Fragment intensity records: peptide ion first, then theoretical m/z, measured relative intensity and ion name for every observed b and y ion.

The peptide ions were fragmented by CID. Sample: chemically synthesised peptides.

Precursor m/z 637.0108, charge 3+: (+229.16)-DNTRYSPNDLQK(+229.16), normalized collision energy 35
345.197;0.090 [b1] 358.698;0.070 [b4++]
376.276;0.160 [y1] 440.230;0.020 [b5++]
459.240;0.030 [b2] 472.274;0.040 [y6++]
483.746;0.060 [b6++] 504.334;0.150 [y2]
515.790;0.010 [y7++] 532.272;0.020 [b7++]
560.288;0.030 [b3] 589.294;0.350 [b8++]
597.322;0.040 [y8++] 617.418;0.730 [y3]
646.807;1.000 [b9++] 675.372;0.020 [y9++]
703.349;0.060 [b10++] 716.389;0.020 [b4]
725.896;0.020 [y10++] 732.445;0.200 [y4]
767.378;0.100 [b11++] 782.918;0.200 [y11++]
846.488;0.030 [y5] 879.452;0.050 [b5]
943.541;0.080 [y6] 966.484;0.020 [b6]
1030.573;0.020 [y7] 1193.636;0.020 [y8]
1292.607;0.030 [b9]

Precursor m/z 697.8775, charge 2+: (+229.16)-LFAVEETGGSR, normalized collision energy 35
303.646;0.010 [y6++] 319.172;0.010 [y3]
343.254;0.480 [b1] 376.194;0.060 [y4]
477.242;0.710 [y5] 490.323;0.420 [b2]
561.360;0.360 [b3] 606.284;0.440 [y6]
660.428;0.380 [b4] 735.327;0.220 [y7]
789.471;0.530 [b5] 834.395;0.290 [y8]
905.432;0.450 [y9] 918.513;0.590 [b6]
1019.561;0.150 [b7] 1052.501;1.000 [y10]
1076.583;0.080 [b8] 1133.604;0.070 [b9]
1220.636;0.100 [b10]

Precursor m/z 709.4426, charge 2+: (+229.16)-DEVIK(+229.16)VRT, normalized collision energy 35
276.167;0.010 [y2] 345.197;0.270 [b1]
375.235;0.020 [y3] 472.826;0.110 [y6++]
474.240;0.220 [b2] 522.329;0.100 [b5++]
537.348;0.820 [y7++] 571.863;0.150 [b6++]
573.308;0.130 [b3] 649.913;1.000 [b7++]
686.392;0.160 [b4] 732.493;0.090 [y4]
845.577;0.150 [y5] 944.645;0.230 [y6]
1043.650;0.050 [b5] 1073.688;0.250 [y7]
1142.719;0.050 [b6]

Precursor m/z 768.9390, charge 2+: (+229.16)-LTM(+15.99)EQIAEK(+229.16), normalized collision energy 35
343.254;0.449 [b1] 345.223;0.014 [y4++]
376.276;0.913 [y1] 409.253;0.014 [y5++]
444.302;0.261 [b2] 473.774;0.116 [y6++]
505.318;0.348 [y2] 547.292;0.043 [y7++]
576.355;1.000 [y3] 591.337;0.130 [b3]
597.815;0.058 [y8++] 689.440;0.478 [y4]
720.380;0.348 [b4] 817.498;0.435 [y5]
848.439;0.232 [b5] 946.541;0.275 [y6]
961.523;0.435 [b6] 1032.560;0.304 [b7]
1093.576;0.116 [y7] 1161.602;0.449 [b8]
1194.624;0.493 [y8]

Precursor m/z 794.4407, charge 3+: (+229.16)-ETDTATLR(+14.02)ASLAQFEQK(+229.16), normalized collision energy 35
359.213;0.070 [b1] 376.276;0.150 [y1]
460.260;0.040 [b2] 490.274;0.050 [y6++]
504.334;0.190 [y2] 546.816;0.080 [y7++]
566.314;0.040 [b8++] 575.287;0.450 [b3]
590.332;0.030 [y8++] 601.833;0.030 [b9++]
625.851;0.020 [y9++] 633.377;0.120 [y3]
645.349;0.060 [b10++] 676.335;0.040 [b4]
701.891;0.050 [b11++] 710.909;0.040 [y10++]
737.409;0.070 [b12++] 747.372;0.090 [b5]
767.451;0.080 [y11++] 780.445;0.250 [y4]
801.438;0.080 [b13++] 817.975;0.040 [y12++]
848.420;0.090 [b6] 853.494;0.060 [y13++]
874.973;0.090 [b14++] 904.017;1.000 [y14++]
908.504;0.110 [y5] 939.494;0.320 [b15++]
961.504;0.190 [b7] 979.541;0.160 [y6]
1003.523;0.210 [b16++] 1012.055;0.330 [y16++]
1092.625;0.060 [y7] 1179.657;0.070 [y8]
1250.694;0.080 [y9] 1473.811;0.020 [b12]
1601.870;0.010 [b13]

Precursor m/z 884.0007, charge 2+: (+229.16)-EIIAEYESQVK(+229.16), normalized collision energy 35
359.213;0.526 [b1] 376.276;0.631 [y1]
472.297;0.526 [b2] 475.344;0.316 [y2]
585.381;0.631 [b3] 591.814;0.053 [y8++]
603.403;0.105 [y3] 656.418;0.421 [b4]
690.435;0.631 [y4] 785.461;0.737 [b5]
819.477;1.000 [y5] 948.524;0.316 [b6]
982.541;0.684 [y6] 1077.567;0.421 [b7]
1111.583;0.421 [y7] 1164.599;0.158 [b8]
1182.620;0.947 [y8] 1292.657;0.211 [b9]
1295.704;0.474 [y9] 1391.726;0.474 [b10]
1408.788;0.421 [y10]

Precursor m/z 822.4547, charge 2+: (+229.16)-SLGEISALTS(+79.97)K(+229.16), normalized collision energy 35
317.202;0.150 [b1] 376.276;0.820 [y1]
414.725;0.030 [y5++] 430.286;0.170 [b2]
458.241;0.040 [y6++] 487.308;0.150 [b3]
543.274;0.170 [y2] 579.304;0.030 [y8++]
607.815;0.050 [y9++] 616.350;0.530 [b4]
644.322;0.120 [y3] 664.357;0.060 [y10++]
729.434;1.000 [b5] 757.406;0.190 [y4]
816.466;0.020 [b6] 828.443;0.030 [y5]
887.504;0.350 [b7] 915.475;0.250 [y6]
1000.588;0.500 [b8] 1028.559;0.150 [y7]
1101.635;0.290 [b9] 1157.602;0.050 [y8]
1214.623;0.100 [y9] 1268.634;0.130 [b10]
1327.707;0.040 [y10]

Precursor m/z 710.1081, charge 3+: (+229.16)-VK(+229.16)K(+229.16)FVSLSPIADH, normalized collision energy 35
271.104;0.020 [y2] 342.141;0.020 [y3]
522.381;0.020 [b3++] 552.278;0.040 [y5]
595.915;0.030 [b4++] 639.310;0.010 [y6]
645.449;0.060 [b5++] 688.965;0.060 [b6++]
745.507;0.120 [b7++] 789.023;0.210 [b8++]
837.550;0.020 [b9++] 839.426;0.010 [y8]
894.092;0.270 [b10++] 900.543;0.010 [y12++]
929.610;0.230 [b11++] 938.494;0.020 [y9]
987.124;1.000 [b12++]